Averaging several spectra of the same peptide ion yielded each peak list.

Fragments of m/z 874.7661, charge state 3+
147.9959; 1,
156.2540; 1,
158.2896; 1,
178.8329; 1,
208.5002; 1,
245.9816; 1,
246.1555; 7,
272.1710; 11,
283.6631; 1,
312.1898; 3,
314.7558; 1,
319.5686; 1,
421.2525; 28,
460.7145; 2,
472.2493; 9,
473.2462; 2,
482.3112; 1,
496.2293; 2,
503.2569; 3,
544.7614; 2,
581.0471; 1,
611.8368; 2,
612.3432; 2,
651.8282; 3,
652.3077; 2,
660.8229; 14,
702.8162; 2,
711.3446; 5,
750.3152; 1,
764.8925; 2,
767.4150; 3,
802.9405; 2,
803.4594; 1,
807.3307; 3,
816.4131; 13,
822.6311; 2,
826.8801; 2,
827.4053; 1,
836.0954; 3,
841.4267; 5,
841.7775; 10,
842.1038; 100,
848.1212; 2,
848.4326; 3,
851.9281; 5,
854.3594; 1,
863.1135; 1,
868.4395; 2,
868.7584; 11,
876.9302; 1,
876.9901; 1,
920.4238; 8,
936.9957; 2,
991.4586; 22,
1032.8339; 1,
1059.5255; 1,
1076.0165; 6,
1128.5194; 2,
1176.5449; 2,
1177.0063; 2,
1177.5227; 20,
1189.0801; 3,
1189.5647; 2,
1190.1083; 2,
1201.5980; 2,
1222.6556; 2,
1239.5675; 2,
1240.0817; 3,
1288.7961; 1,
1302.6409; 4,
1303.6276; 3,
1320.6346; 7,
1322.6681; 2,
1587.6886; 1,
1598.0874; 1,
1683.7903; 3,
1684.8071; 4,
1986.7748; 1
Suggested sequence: [iTRAQ4plex]-TQESC[Carbamidomethyl]GIAPLTPSQS[Phospho]PK[iTRAQ4plex]PEAR
Match probability: 85%
Runners-up: [iTRAQ4plex]-TQESC[Carbamidomethyl]GIAPLTPS[Phospho]QSPK[iTRAQ4plex]PEAR (15%)
Modified residues: an iTRAQ 4-plex tag on the N-terminus, carbamidomethylation on C5, phosphorylation on S15 and an iTRAQ 4-plex tag on K17
Backbone bonds with an ion: 10 of 20
Protein match: Heat shock 70 kDa protein 12B (Hspa12b, Q9CZJ2)
Taxon: Mus musculus
Ions assigned for the first candidate: {"842.1038": "parent-H3PO4^3+", "421.2525": "y6^2+", "991.4586": "b8", "660.8229": "y10^2+", "816.4131": "y13^2+", "868.7584": "parent-H2O^3+", "472.2493": "y4", "920.4238": "b7", "246.1555": "b1", "1320.6346": "y10", "1076.0165": "b17^2+", "711.3446": "y11^2+", "851.9281": "y14^2+", "1684.8071": "b15-H3PO4 M+1", "1302.6409": "b11", "1683.7903": "b15-H3PO4", "312.1898": "internal PLT", "503.2569": "b3", "807.3307": "b6", "1303.6276": "b11 M+1", "1222.6556": "y10-H3PO4", "612.3432": "y10-H3PO4^2+ M+1", "1201.5980": "b10", "802.9405": "y14-H3PO4^2+", "611.8368": "y10-H3PO4^2+", "652.3077": "y10-NH3^2+", "473.2462": "y4 M+1", "750.3152": "b5"}

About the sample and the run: Species of origin: Mus musculus. Fragmentation was carried out by HCD.